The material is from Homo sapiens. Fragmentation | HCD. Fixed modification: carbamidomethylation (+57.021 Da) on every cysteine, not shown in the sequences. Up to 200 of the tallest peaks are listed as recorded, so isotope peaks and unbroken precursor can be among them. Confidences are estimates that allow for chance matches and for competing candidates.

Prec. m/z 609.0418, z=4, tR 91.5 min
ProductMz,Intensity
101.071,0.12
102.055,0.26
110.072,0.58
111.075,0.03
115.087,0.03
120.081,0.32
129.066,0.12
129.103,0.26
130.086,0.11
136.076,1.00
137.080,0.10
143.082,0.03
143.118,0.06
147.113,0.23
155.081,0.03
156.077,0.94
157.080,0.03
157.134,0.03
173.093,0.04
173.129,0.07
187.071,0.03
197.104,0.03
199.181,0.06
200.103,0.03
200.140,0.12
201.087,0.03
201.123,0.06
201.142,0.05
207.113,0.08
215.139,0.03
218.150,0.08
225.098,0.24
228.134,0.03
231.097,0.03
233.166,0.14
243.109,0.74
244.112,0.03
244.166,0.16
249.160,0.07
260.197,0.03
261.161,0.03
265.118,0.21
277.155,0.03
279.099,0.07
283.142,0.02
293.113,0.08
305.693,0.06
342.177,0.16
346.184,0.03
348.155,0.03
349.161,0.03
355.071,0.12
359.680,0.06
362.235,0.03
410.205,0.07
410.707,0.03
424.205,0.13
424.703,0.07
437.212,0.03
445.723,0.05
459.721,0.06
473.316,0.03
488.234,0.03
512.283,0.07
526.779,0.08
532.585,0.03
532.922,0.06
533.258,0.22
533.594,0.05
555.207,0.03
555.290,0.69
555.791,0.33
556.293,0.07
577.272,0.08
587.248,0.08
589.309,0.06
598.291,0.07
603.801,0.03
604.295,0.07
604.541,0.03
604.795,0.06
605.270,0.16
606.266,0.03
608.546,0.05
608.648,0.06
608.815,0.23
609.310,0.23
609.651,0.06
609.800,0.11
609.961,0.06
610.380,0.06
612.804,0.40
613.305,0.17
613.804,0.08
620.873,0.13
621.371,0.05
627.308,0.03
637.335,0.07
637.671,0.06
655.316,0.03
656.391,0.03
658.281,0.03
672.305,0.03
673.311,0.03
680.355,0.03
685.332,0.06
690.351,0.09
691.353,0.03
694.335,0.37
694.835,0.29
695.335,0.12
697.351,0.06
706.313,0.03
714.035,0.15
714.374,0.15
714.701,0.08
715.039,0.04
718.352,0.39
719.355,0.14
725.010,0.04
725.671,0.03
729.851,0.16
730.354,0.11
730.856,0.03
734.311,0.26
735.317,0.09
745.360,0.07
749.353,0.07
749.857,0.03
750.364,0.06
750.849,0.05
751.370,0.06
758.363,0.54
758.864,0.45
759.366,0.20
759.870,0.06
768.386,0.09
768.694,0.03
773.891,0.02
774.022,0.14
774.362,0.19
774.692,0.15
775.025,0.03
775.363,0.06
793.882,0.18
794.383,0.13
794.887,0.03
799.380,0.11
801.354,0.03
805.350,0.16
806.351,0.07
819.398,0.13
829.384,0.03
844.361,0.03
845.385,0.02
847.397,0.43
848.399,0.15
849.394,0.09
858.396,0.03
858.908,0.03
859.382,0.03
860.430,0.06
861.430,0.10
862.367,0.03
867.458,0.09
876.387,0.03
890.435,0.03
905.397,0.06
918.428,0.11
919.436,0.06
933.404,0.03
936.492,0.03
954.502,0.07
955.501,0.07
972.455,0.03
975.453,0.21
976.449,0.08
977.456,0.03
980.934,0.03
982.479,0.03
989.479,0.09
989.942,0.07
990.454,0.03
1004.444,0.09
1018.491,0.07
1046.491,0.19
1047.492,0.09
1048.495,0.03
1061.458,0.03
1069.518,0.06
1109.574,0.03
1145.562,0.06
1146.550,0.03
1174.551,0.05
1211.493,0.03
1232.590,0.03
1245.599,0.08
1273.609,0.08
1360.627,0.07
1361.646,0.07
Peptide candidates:
1) IFRDGEEAGAYDGPRTADGIVSH, secure
Mods: none; Elemental formula: C104H157N31O37; Theoretical neutral mass: 2432.1357 Da; Protein match: Protein disulfide-isomerase A3 (PDIA3, P30101); Protein positions: 105-127; Measured neutral mass: 2432.138 Da; Order not shown by the fragments: R3-G5, P14-A17
Fragment ions:
101.071	internal AG-CO
102.055	immonium E
110.072	immonium H
111.075	immonium H isotope
120.081	immonium F
129.066	internal AG
136.076	immonium Y
137.080	immonium Y isotope
155.081	internal GP
156.077	y1
157.080	y1 isotope
173.093	internal TA
187.071	internal GE
200.103	internal AGA
201.087	internal EA
225.098	y2-H2O
228.134	y4^2
233.166	a2
243.109	y2
244.112	y2 isotope
261.161	b2
279.099	internal YD
342.177	y3
359.680	b6^2
424.205	b7^2
424.703	b7^2 isotope
459.721	b8^2
488.234	b9^2
512.283	y5
526.779	y10^2
555.290	y11^2
555.791	y11^2 isotope
556.293	y11^2 2nd isotope
589.309	b5
598.291	internal PRTADG
603.801	y12-H2O^2
604.295	y12-NH3^2
604.541	precursor-H2O^4
604.795	precursor-H2O^4 isotope
612.804	y12^2
613.305	y12^2 isotope
613.804	y12^2 2nd isotope
627.308	y6
685.332	y13-H2O^2
694.335	y13^2
694.835	y13^2 isotope
695.335	y13^2 2nd isotope
718.352	b6
719.355	b6 isotope
725.010	y21^3
729.851	y14^2
730.354	y14^2 isotope
730.856	y14^2 2nd isotope
749.353	y15-H2O^2
749.857	y15-H2O^2 isotope
758.363	y15^2
758.864	y15^2 isotope
759.366	y15^2 2nd isotope
759.870	y15^2 3rd isotope
774.022	y22^3
774.362	y22^3 isotope
774.692	y22^3 2nd isotope
775.025	y22^3 3rd isotope
793.882	y16^2
794.383	y16^2 isotope
794.887	y16^2 2nd isotope
819.398	a7
829.384	b7-H2O
847.397	b7
848.399	b7 isotope
858.396	y17^2
890.435	a8
918.428	b8
919.436	b8 isotope
975.453	b9
976.449	b9 isotope
977.456	b9 2nd isotope
980.934	b19-H2O^2
989.942	b19^2
1018.491	a10
1046.491	b10
1047.492	b10 isotope
1048.495	b10 2nd isotope
1109.574	y11